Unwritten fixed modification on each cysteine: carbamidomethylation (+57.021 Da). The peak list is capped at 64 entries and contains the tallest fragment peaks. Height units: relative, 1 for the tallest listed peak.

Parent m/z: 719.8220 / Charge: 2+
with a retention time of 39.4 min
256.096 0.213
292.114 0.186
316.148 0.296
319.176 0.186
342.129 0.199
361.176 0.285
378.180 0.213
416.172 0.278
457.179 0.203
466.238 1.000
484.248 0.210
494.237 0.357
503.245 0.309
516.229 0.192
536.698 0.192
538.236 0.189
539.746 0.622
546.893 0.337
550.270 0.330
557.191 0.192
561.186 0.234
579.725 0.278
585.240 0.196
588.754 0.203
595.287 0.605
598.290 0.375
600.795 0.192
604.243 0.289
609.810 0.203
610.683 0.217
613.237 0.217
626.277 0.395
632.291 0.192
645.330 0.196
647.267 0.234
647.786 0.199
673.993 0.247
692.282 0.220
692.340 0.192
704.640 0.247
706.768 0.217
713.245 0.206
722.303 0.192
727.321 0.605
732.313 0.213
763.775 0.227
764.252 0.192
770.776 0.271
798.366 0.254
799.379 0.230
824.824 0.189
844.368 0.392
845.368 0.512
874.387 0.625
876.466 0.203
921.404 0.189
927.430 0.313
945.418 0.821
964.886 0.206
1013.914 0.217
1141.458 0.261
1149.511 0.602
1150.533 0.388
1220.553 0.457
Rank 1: GFAAFTPDEAAAAAE
Reliability: almost certain
Modifications: none
Precursor mass error: -8.2 ppm
Share of listed intensity explained: 23%
Bonds covered: 8 of 14
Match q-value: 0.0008
Source protein: Succinate--CoA ligase [ADP-forming] subunit beta (sucC, B8GYZ1)
Peptide ends: one end was not made by the enzyme
Order not shown by the fragments: G1-F5, A14-E15
Explained peaks:
256.096 0.213 "?"
292.114 0.186 "?"
316.148 0.296 "?"
319.176 0.186 "?"
342.129 0.199 "PDE internal"
361.176 0.285 "y4"
378.180 0.213 "?"
416.172 0.278 "?"
457.179 0.203 "?"
466.238 1.000 "?"
484.248 0.210 "?"
494.237 0.357 "b5"
503.245 0.309 "y6"
516.229 0.192 "?"
536.698 0.192 "?"
538.236 0.189 "?"
539.746 0.622 "?"
546.893 0.337 "?"
550.270 0.330 "?"
557.191 0.192 "?"
561.186 0.234 "?"
579.725 0.278 "?"
585.240 0.196 "?"
588.754 0.203 "?"
595.287 0.605 "b6"
598.290 0.375 "?"
600.795 0.192 "?"
604.243 0.289 "?"
609.810 0.203 "?"
610.683 0.217 "?"
613.237 0.217 "?"
626.277 0.395 "?"
632.291 0.192 "y7"
645.330 0.196 "?"
647.267 0.234 "?"
647.786 0.199 "?"
673.993 0.247 "?"
692.282 0.220 "?"
692.340 0.192 "b7"
704.640 0.247 "?"
706.768 0.217 "?"
713.245 0.206 "?"
722.303 0.192 "?"
727.321 0.605 "?"
732.313 0.213 "?"
763.775 0.227 "?"
764.252 0.192 "?"
770.776 0.271 "?"
798.366 0.254 "?"
799.379 0.230 "?"
824.824 0.189 "?"
844.368 0.392 "y9"
845.368 0.512 "?"
874.387 0.625 "?"
876.466 0.203 "?"
921.404 0.189 "?"
927.430 0.313 "?"
945.418 0.821 "y10"
964.886 0.206 "?"
1013.914 0.217 "?"
1141.458 0.261 "?"
1149.511 0.602 "b12"
1150.533 0.388 "?"
1220.553 0.457 "b13"

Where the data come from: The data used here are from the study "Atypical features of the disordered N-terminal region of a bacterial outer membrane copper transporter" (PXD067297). The sample was obtained from Caulobacter vibrioides NA1000. Experimental condition: strain: NA1000; medium: PYE. Proteins were cut into peptides with trypsin. Note that the instrument was timsTOF Pro.